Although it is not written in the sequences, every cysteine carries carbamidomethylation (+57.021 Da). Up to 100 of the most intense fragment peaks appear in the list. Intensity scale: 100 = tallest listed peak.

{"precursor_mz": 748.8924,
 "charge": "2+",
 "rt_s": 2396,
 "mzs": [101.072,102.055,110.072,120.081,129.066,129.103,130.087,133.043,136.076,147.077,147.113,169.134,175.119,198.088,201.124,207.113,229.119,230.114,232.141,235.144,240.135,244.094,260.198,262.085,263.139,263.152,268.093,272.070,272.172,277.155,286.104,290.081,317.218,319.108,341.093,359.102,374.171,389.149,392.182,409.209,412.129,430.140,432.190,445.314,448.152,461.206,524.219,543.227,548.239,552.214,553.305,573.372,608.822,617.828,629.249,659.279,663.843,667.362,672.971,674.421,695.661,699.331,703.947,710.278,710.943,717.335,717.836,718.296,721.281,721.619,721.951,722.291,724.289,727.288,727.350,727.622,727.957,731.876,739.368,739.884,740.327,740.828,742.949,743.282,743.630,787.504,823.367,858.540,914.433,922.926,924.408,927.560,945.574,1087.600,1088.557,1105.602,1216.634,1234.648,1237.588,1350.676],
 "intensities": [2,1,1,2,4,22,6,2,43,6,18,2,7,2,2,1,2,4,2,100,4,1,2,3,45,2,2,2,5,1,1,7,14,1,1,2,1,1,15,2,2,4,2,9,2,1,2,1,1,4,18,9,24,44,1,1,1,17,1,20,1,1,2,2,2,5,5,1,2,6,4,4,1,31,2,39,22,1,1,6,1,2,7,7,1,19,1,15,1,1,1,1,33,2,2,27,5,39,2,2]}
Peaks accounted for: y1 147.11; y2 260.20; y3 317.22; y4 445.31; y5 573.37; y6 674.42; y7 787.50; y8 858.54; y9 945.57; y10 1105.60; y10²⁺ 553.31; y11 1234.65; y11²⁺ 617.83; y12²⁺ 667.36; b2 263.14; b3 392.18; b4 552.21; b6 710.28; b7 823.37; b8 924.41; b11 1237.59; b12 1350.68; y1-H2O 129.10; y1-NH3 130.09; y9-H2O 927.56; y10-H2O 1087.60; y11-H2O 1216.63; y11-H2O²⁺ 608.82; b3-H2O 374.17; a2 235.14; a4 524.22; prec-H2O²⁺ 739.88; internal VE-CO 201.12; internal VE 229.12; internal TQ 230.11; internal EC-CO 262.09; internal EC-H2O 272.07; internal EC 290.08; internal CSA 319.11; internal VEC 389.15; internal CSAL 432.19; internal ECSA 448.15; Imm-Q 101.07; Imm-E 102.06; Imm-C(cam) 133.04; Imm-Y 136.08
Hits: {"YVECSALTQKGLK": 0.99}
Molecular formula: C65H109N17O21S; Theoretical neutral mass: 1495.7705 Da; Intensity explained: 73%; Precursor neutral mass: 1495.770 Da

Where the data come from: Derived from Homo sapiens. Proteolysis: trypsin. MS/MS fragmentation: HCD.